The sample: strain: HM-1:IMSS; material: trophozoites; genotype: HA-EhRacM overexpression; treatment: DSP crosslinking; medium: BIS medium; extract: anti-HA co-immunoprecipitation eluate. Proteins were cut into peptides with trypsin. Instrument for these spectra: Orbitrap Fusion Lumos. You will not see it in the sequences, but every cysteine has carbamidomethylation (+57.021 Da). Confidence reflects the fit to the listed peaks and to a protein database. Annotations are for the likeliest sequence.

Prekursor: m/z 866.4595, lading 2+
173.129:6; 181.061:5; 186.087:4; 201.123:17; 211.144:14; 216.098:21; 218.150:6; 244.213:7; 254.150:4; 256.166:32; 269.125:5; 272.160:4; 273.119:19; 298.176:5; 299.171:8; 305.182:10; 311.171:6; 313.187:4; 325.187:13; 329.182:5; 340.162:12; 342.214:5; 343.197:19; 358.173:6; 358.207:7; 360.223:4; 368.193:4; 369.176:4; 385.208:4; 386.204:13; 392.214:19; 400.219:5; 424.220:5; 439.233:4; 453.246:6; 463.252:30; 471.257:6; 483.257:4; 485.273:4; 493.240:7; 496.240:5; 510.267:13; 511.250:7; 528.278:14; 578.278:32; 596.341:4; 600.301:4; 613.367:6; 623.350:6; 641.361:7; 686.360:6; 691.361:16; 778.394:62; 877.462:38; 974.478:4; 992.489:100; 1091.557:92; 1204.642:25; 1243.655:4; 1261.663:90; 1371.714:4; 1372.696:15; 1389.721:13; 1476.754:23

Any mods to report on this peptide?
Nope.

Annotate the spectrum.
m/z 218.150: y2+ +AK
m/z 305.182: y3+ +S
m/z 392.214: y4+ +S
m/z 463.252: y5+ +A
m/z 578.278: y6+ +D
m/z 691.361: y7+ +I
m/z 778.394: y8+ +S
m/z 877.462: y9+ +V
m/z 439.233: y9++
m/z 992.489: y10+ +D
m/z 1091.557: y11+ +V
m/z 1204.642: y12+ +L
m/z 1261.663: y13+ +G
m/z 1389.721: y14+ +Q
m/z 1476.754: y15+ +S
m/z 256.166: b3+ +AAL
m/z 343.197: b4+ +S
m/z 471.257: b5+ +Q
m/z 528.278: b6+ +G
m/z 641.361: b7+ +L
m/z 201.123: y2-NH3+
m/z 974.478: y10-H2O+
m/z 1243.655: y13-H2O+
m/z 1371.714: y14-H2O+
m/z 1372.696: y14-NH3+
m/z 686.360: y14-H2O++
m/z 325.187: b4-H2O+
m/z 453.246: b5-H2O+
m/z 510.267: b6-H2O+
m/z 511.250: b6-NH3+
m/z 623.350: b7-H2O+
m/z 613.367: a7+
m/z 186.087: internal QG
m/z 216.098: internal SQ
m/z 254.150: internal ALS-H2O
m/z 272.160: internal ALS
m/z 273.119: internal SQG
m/z 299.171: internal QGL
m/z 311.171: internal LSQ-H2O
m/z 329.182: internal LSQ
m/z 385.208: internal GLVD
m/z 386.204: internal LSQG
m/z 400.219: internal ALSQ

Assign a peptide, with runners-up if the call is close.
AALSQGLVDVSIDASSAK
Assignment confidence: confident, 99%

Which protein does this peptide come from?
Cysteine proteinase 2 (CP2, Q01958), residues 219 to 236.

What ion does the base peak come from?
Peak m/z 992.489 -> y10+: the last 10 residues (DVSIDASSAK), charge 1+.

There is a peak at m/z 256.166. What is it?
m/z 256.166 corresponds to b3+, i.e. the first 3 residues (AAL), charge 1+.